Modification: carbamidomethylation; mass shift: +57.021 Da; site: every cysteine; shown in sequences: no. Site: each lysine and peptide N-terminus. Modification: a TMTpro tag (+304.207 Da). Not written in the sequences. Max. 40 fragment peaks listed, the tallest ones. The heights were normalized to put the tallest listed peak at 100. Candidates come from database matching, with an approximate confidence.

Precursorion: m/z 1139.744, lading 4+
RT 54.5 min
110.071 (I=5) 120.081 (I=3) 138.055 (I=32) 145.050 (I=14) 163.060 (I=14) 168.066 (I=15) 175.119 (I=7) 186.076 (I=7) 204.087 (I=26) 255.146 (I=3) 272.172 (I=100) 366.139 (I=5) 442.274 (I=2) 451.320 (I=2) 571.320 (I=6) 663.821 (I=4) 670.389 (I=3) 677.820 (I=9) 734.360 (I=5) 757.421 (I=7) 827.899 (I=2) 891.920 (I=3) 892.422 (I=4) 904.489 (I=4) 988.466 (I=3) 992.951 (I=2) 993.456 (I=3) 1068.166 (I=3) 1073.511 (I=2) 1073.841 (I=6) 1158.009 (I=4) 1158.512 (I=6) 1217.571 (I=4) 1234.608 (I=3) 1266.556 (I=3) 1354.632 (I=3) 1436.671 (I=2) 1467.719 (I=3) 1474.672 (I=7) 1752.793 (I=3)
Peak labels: -
Peptide: no reliable match
Measured neutral mass: 4554.947 Da

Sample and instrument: This one is from Homo sapiens. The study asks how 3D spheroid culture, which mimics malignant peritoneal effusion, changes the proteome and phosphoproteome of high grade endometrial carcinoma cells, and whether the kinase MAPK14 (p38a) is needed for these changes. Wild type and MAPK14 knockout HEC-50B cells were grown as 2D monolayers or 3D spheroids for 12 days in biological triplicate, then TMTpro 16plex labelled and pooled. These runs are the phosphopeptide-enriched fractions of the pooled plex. The enzyme used for digestion was trypsin. Instrument and fragmentation method: Orbitrap Exploris 480, HCD.